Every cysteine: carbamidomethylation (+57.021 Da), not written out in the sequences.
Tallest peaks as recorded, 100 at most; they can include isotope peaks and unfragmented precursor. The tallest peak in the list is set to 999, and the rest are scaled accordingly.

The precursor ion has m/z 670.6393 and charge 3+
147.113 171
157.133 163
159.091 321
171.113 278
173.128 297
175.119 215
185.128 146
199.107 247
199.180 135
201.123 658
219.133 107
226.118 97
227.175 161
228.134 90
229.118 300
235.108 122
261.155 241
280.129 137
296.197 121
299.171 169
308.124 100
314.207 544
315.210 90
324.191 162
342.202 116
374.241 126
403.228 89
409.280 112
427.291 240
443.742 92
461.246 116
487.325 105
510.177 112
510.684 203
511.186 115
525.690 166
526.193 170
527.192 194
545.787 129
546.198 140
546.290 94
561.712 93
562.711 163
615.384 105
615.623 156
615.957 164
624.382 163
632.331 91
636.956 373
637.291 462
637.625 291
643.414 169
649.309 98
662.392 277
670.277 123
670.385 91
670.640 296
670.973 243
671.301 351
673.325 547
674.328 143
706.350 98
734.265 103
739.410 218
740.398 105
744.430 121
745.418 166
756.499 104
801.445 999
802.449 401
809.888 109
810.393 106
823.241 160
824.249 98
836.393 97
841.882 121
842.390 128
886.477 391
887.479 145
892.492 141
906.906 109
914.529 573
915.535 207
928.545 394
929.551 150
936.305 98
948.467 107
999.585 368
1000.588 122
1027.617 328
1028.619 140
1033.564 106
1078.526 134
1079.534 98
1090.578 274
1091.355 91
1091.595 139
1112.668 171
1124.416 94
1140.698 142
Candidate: TPEGM(ox)DSWGFFDHLLNK
Match confidence: 99%
Mods: oxidation on M5
Monoisotopic mass: 2008.8989 Da
Error: -1.4 ppm
Intensity explained: 27%
Backbone bonds with an ion: 12 of 16
Residues the ladder does not order: G4-S7, G9-F10
Fragment ions:
147.113 → y1
159.091 → Imm-W
171.113 → a2
199.107 → b2
261.155 → y2
374.241 → y3
443.742 → y7(2+)
487.325 → y4
545.787 → y9(2+)
546.290 → y9(2+)+i
624.382 → y5
636.956 → y16(3+)
637.291 → y16(3+)+i
637.625 → y16(3+)+2i
649.309 → precursor-CH4SO(3+)
670.640 → precursor(3+)
670.973 → precursor(3+)+i
734.265 → b7
739.410 → y6
809.888 → y14-CH4SO(2+)
810.393 → y14-CH4SO(2+)+i
841.882 → y14(2+)
842.390 → y14(2+)+i
886.477 → y7
887.479 → y7+i
1090.578 → y9

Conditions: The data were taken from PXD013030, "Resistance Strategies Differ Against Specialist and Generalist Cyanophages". The sample: organism: Synechococcus; treatment: uninfected. The sample was digested using trypsin. How were the spectra acquired? On Q Exactive, using HCD.